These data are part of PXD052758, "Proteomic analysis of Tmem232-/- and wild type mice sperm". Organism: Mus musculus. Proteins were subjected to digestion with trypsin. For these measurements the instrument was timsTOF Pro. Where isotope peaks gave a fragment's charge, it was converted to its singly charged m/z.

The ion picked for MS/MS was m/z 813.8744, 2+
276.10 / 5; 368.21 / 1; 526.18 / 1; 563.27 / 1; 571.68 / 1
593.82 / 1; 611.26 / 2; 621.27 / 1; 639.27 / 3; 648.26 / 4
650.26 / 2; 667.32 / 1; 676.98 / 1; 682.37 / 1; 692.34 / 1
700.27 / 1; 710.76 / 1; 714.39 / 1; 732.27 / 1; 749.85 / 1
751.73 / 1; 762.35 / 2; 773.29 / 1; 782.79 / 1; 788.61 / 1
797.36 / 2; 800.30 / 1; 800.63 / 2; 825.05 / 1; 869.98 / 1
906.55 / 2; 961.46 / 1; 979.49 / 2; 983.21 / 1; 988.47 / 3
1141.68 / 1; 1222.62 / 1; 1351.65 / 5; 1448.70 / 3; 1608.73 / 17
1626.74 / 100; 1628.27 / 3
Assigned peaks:
m/z 276.10: y2
m/z 526.18: b5
m/z 621.27: b6-H2O
m/z 639.27: b6
m/z 648.26: y5
m/z 667.32: b12-H2O++
m/z 961.46: b9-H2O
m/z 979.49: b9
m/z 988.47: y8
m/z 1222.62: b11
m/z 1351.65: b12
m/z 1448.70: b13
m/z 1626.74: precursor
What it could be:
  EDGSHINIIKDEPC[+57.0215] | probable
Formula: C67H107N19O26S; Explained intensity: 70%; Bonds covered: 6 of 13; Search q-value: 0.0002; Taxon: Mus musculus; Observed mass: 1625.734 Da; Order not shown by the fragments: E1-H5, N7-I9, K10-D11